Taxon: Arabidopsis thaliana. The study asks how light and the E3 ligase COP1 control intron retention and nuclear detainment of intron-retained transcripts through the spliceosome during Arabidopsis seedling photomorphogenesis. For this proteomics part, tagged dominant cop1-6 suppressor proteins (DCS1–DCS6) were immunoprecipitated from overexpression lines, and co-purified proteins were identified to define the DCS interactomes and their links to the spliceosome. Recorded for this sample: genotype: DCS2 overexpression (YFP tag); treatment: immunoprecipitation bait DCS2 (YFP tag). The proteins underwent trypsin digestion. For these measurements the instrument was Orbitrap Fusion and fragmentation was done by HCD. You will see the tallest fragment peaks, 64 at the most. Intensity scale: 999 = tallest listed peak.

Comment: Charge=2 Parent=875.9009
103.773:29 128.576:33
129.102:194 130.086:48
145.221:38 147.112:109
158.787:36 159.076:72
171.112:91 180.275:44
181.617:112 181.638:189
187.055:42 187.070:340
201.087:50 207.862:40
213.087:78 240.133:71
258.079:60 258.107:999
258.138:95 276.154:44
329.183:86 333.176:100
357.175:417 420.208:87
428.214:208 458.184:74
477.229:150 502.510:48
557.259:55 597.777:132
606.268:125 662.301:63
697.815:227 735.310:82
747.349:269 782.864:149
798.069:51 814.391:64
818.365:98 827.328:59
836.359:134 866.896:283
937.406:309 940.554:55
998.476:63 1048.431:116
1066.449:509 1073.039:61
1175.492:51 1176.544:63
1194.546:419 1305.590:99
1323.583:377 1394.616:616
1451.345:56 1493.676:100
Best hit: DAAVAEKETTEEGSGEK [confident, 99%]
Formula: C70H115N19O33 | Precursor error: -1.8 ppm | Matched intensity: 84% | Bond coverage: 15 of 16 | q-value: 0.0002 | Order not fixed by the main ion series: D1-A2
Assignments: b3 at 258.107; y13 at 1394.616; y10 at 1066.449; y11 at 1194.546; b4 at 357.175; y12 at 1323.583; b2 at 187.070; y9 at 937.406; precursor-H2O^2 at 866.896; y14^2 at 747.349; y13^2 at 697.815; b5 at 428.214; y1-H2O at 129.102; y5 at 477.229; y15^2 at 782.864; y8 at 836.359; y11^2 at 597.777; y6 at 606.268; y10-H2O at 1048.431; y1 at 147.112; y3 at 333.176; y14 at 1493.676; y12-H2O at 1305.590; AV internal at 171.112; y4 at 420.208; a4 at 329.183; y7 at 735.310; a2 at 159.076; b8 at 814.391; y11-H2O at 1176.544; y12^2 at 662.301; b10-H2O at 998.476; b6 at 557.259; AE internal at 201.087; y1-NH3 at 130.086; y2 at 276.154